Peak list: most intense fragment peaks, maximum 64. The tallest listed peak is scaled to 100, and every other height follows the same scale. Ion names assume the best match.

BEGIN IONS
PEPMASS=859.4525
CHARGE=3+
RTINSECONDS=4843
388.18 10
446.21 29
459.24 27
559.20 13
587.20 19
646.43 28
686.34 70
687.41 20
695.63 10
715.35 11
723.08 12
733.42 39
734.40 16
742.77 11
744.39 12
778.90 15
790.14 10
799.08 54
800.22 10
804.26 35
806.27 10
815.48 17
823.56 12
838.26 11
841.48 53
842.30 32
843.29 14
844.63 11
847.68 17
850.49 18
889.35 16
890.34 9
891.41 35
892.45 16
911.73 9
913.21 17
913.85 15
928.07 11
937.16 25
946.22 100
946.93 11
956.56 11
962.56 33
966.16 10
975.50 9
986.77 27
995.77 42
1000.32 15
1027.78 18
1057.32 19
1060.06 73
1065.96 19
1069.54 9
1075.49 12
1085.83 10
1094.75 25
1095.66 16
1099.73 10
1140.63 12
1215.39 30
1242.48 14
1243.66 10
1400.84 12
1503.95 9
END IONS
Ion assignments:
| m/z | ion |
|---|---|
| 446.21 | y(4)+ |
| 646.43 | y(6)+ |
| 733.42 | y(7)+ |
| 804.26 | y(8)+ |
| 891.41 | y(9)+ |
| 962.56 | y(10)+ |
| 1075.49 | y(11)+ |
| 889.35 | y(18)++ |
| 946.22 | y(19)++ |
| 995.77 | y(20)++ |
| 1060.06 | y(21)++ |
| 388.18 | b(3)+ |
| 459.24 | b(4)+ |
| 587.20 | b(5)+ |
| 686.34 | b(6)+ |
| 1242.48 | b(11)+ |
| 966.16 | b(19)++ |
| 1065.96 | b(21)++ |
| 1094.75 | b(22)++ |
| 715.35 | y(7)-H2O+ |
| 823.56 | y(17)-H2O++ |
| 937.16 | y(19)-H2O++ |
| 799.08 | b(15)-H2O++ |
| 559.20 | y(5)+ or a(5)+ |
| 687.41 | b(6)+ M+1 |
| 734.40 | y(7)+ M+1 |
| 892.45 | y(9)+ M+1 |
| 1243.66 | b(11)+ M+1 |
Assignment: [Gln->pyro-Glu]-QIYAQVINDLTGTTLASASSLGLEK
How sure: 99%
Chemical formula: C113H186N28O40 | Calculated monoisotopic mass: 2575.3381 Da | Error: -0.9 ppm | Bonds covered: 14 of 24 | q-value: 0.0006

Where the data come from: The protease here was trypsin. For these measurements the instrument was LTQ Orbitrap Velos and fragmentation was done by CID. Fragment m/z values are accurate only to about 0.5.